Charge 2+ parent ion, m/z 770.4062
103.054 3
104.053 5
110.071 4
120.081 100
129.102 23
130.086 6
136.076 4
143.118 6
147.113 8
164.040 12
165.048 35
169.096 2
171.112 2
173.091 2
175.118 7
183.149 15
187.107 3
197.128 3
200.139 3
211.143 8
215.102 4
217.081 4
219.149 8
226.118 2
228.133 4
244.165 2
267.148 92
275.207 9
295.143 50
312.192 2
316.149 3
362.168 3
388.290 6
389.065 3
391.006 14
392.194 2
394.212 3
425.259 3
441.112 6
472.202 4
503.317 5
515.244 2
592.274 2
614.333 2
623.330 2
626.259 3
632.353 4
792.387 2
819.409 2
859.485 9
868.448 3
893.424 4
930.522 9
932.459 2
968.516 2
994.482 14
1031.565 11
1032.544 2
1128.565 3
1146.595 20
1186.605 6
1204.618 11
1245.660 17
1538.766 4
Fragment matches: 147.113: y1 +K | 275.207: y2 +K | 388.290: y3 +I | 503.317: y4 +D | 632.353: y5 +E | 1245.660: y11 | 623.330: y11^2 | 295.143: b2 +FF | 129.102: y1-H2O | 130.086: y1-NH3 | 614.333: y11-H2O^2 | 267.148: a2 | 173.091: internal-TA | 217.081: internal-DT | 120.081: Imm-F
Leading candidate: FFIDTANVEDIKK
Assignment confidence: 99%
Could also be: -
Molecular formula: C71H110N16O22; Calculated mass: 1538.7981 Da; Precursor error: -0.1 ppm; Intensity explained: 54%; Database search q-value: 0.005; Order not shown by the fragments: I3-V8

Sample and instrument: Proteins were digested with trypsin. Source instrument: Q Exactive. Note that fragments of known charge are reported as if singly charged.